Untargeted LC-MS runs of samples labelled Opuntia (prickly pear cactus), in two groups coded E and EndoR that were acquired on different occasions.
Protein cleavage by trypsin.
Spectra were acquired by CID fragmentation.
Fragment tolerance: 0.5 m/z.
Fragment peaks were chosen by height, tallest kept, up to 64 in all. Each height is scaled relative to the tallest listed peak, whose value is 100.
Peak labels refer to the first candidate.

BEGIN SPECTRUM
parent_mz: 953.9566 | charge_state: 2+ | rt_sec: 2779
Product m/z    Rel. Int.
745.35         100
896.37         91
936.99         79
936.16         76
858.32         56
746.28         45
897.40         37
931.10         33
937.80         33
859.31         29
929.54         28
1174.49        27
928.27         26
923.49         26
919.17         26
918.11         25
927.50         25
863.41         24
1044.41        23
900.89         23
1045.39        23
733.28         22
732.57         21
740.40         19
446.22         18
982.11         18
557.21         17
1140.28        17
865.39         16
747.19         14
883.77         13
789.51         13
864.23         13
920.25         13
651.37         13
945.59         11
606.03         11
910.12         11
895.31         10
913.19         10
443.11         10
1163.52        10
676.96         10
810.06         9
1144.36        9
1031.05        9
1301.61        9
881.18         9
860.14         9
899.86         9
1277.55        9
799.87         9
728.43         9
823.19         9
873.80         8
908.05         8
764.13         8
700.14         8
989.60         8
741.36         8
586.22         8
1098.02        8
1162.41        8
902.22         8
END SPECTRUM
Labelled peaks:
ion	m/z
y7	745.35
y8	858.32
y7 iso1	746.28
y8 iso1	859.31
b7	863.41
y10	1044.41
y4	446.22
b7 iso1	864.23
y12^2	651.37
b5	606.03
b4	443.11
y12	1301.61
b10	1162.41
Suggested sequence: [Gln->pyro-Glu]-QSDEYKESVLPSDVTAR
Probability: 90%
Other contenders: none close
Mass error: +1.6 ppm; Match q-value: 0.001; Precursor neutral mass: 1905.899 Da; Order taken from the database: Q1-E4, K6-E7, S8-V9, P11-D13, V14-R17